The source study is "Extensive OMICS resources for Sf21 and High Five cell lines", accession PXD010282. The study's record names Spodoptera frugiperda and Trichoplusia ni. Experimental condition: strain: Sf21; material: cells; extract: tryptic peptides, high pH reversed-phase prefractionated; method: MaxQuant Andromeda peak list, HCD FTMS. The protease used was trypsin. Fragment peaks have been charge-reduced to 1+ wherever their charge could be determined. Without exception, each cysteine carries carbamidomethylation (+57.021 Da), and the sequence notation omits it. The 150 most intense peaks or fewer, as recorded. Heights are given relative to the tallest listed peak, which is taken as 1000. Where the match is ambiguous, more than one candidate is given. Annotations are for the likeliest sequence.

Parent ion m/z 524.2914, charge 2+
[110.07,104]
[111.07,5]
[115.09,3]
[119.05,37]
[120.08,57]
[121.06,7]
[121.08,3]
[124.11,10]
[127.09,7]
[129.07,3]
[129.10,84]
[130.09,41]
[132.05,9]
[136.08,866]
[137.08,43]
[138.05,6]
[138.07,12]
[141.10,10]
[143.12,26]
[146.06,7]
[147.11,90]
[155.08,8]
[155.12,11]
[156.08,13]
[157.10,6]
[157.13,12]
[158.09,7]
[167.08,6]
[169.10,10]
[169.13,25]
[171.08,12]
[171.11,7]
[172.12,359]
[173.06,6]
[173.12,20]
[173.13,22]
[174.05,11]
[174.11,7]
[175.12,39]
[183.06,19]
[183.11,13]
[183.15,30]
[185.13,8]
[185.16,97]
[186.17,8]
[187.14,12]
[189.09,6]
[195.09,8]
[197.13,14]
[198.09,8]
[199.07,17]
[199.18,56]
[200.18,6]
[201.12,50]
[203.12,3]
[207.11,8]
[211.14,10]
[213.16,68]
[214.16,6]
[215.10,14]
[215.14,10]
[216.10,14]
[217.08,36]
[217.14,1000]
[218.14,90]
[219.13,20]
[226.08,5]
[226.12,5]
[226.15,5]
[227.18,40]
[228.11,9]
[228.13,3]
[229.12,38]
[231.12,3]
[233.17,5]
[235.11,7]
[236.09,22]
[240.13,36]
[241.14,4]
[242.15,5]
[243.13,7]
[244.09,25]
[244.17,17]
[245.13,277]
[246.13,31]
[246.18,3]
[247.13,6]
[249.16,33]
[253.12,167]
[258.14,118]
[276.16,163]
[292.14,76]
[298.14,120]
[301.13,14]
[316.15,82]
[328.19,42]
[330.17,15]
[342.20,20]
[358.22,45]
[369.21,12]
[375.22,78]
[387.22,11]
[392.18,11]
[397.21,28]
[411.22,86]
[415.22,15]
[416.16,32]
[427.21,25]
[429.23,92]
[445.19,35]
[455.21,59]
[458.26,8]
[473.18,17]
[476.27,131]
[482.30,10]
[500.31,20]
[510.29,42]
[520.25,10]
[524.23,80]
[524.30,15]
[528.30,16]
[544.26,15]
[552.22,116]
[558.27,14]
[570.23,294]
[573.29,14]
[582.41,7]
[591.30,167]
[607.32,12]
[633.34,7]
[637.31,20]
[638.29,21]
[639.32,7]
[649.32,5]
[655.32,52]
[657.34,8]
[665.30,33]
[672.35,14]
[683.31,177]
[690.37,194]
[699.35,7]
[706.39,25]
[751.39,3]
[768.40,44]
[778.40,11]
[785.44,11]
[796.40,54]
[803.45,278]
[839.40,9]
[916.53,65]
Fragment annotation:
* 147.11 = y1
* 276.16 = y2
* 375.22 = y3
* 476.27 = y4
* 591.30 = y5
* 690.37 = y6
* 803.45 = y7
* 916.53 = y8
* 245.13 = b2
* 358.22 = b3
* 129.10 = y1-H2O
* 130.09 = y1-NH3
* 258.14 = y2-H2O
* 458.26 = y4-H2O
* 573.29 = y5-H2O
* 672.35 = y6-H2O
* 785.44 = y7-H2O
* 217.14 = a2
* 298.14 = internal VDT-H2O
* 316.15 = internal VDT
* 330.17 = internal TVE
* 415.22 = internal VDTV
* 429.23 = internal LVDT
* 445.19 = internal DTVE
* 218.14 = a2 isotope
* 246.13 = b2 isotope
Proposed peptides: {"MLLVDTVEK": "99%"}
Elemental formula: C46H82N10O15S
Backbone bonds with an ion: 8 of 8
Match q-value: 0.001
Order not fixed by the main ion series: none